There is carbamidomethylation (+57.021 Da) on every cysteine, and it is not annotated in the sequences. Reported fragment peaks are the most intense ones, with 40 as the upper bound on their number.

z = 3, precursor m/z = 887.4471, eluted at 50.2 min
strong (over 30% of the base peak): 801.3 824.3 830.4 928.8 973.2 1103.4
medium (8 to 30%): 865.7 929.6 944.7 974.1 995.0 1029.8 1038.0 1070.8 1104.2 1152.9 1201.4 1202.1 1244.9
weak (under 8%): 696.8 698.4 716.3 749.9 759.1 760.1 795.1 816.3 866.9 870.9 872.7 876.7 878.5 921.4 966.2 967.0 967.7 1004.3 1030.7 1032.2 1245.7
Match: TASPVFIGSAEGGMGIEELAQKQPDK
Chance of being right: 0.90
Other possibilities: nothing close
Molecular formula: C115H186N30O40S | Precursor error: +1.2 ppm | Matched intensity: 57% | Cleavages seen: 8 of 25 | Taxon: Trypanosoma brucei | Neutral mass: 2659.319 Da | Stretches of unproven order: T1-A2, S9-A10, E11-K26
Fragment ions: 865.7 y16++, 944.7 y18++, 973.2 y19++, 1029.8 y20++, 1103.4 y21++, 1152.9 y22++, 1201.4 y23++, 1244.9 y24++, 830.4 y24+++, 716.3 b7+, 698.4 b7-H2O+, 801.3 y15++ or y23+++

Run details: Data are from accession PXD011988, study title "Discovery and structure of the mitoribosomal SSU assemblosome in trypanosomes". The sample originates from Trypanosoma brucei brucei TREU927. The sample: strain: TREU927; material: affinity-purified mitoribosomal small subunit assembly intermediate. Proteins were digested with trypsin. Measurements were performed with LTQ Orbitrap Elite as the instrument. Low-resolution MS/MS; allow 0.5 m/z on fragment masses.